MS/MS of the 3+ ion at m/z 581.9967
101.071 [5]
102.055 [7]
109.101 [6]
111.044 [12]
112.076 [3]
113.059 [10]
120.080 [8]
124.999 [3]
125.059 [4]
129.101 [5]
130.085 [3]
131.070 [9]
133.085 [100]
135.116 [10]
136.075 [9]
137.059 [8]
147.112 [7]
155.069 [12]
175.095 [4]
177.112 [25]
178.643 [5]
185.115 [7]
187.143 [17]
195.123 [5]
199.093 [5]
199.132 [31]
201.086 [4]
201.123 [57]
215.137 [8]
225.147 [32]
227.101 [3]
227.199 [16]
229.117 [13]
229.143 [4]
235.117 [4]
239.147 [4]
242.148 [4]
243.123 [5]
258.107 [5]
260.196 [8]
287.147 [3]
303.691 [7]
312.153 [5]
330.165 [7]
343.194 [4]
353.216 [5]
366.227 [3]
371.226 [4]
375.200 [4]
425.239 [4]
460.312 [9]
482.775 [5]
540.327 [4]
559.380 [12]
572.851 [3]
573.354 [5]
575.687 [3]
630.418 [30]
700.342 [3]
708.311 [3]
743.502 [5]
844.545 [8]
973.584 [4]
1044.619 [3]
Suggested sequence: DITLQEAETIAVSILK
Match confidence: 0.50
Other contenders: DLTLQEAETIAVSILK (prob. 0.50)
Observed mass: 1742.968 Da
Peaks accounted for (top candidate):
201.123  a2
630.418  y6
187.143  y3^2+
229.117  b2
559.380  y5
460.312  y4
844.545  y8
260.196  y2
102.055  E immonium
147.112  y1
330.165  b3
743.502  y7
129.101  y1-H2O
101.071  Q immonium
312.153  b3-H2O
343.194  internal TLQ
425.239  b4-H2O
973.584  y9
371.226  internal IAVS
130.085  y1-NH3
1044.619  y10
700.342  b6

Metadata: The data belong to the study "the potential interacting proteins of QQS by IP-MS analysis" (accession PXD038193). The biological source of the sample is Arabidopsis thaliana. Recorded for this sample: material: anthers; time: flower stage 12-15; genotype: wild type; extract: anti-FLAG immunoprecipitation. Digestion of the proteins employed trypsin. Fragment spectra were generated by HCD and measured on LTQ.